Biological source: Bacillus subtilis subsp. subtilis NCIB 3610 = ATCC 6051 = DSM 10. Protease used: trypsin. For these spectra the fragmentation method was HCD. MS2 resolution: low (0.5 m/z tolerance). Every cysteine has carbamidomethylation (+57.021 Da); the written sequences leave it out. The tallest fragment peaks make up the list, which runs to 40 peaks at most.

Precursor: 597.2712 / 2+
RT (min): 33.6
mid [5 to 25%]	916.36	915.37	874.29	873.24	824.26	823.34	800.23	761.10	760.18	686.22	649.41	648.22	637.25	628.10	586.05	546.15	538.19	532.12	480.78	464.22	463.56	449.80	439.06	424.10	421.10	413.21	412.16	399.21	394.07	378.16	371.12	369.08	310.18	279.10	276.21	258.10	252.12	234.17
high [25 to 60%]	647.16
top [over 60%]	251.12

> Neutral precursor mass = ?
First m/z − 1.00728, then × 2: 1192.528 Da.

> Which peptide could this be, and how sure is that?
* DYDYVVEYK (confidence 0.99)

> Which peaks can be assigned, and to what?
a2 251.12
b2 279.10
y7 915.37
y2 310.18
b3 394.07
y4 538.19
y3 439.06
y6 800.23
y5 637.25
y3-H2O 421.10
y7 M+1 916.36
a5 628.10